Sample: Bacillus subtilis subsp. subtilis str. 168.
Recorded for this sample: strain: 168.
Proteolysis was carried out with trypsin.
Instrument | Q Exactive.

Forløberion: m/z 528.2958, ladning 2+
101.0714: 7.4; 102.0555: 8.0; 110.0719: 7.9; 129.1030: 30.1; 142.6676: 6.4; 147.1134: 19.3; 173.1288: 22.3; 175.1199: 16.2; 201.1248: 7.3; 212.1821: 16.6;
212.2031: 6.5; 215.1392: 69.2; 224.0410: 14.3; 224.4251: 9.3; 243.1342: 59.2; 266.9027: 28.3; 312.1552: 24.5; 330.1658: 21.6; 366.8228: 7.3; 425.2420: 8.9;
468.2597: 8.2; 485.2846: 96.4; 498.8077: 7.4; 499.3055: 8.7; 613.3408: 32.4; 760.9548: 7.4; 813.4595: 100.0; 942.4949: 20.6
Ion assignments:
- 175.1199: y1
- 485.2846: y4
- 613.3408: y5
- 813.4595: y7
- 942.4949: y8
- 243.1342: b2
- 330.1658: b3
- 468.2597: y4-NH3
- 312.1552: b3-H2O
- 425.2420: b4-H2O
- 215.1392: a2
- 173.1288: int SI-CO
- 201.1248: int SI
- 101.0714: imm Q
- 102.0555: imm E
Peptide: IESIQPVNR
Conf.: almost certain, 99%
Runners-up: none
Mods: none
Molecular formula: C45H78N14O15
Error: -0.1 ppm
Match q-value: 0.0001
Protein: tRNA hydroxylation protein P2 (trhP2, O32035)
Residues: 288-296
Protein's organism: Bacillus subtilis
Measured neutral mass: 1054.577 Da
Order not fixed by the main ion series: P6-N8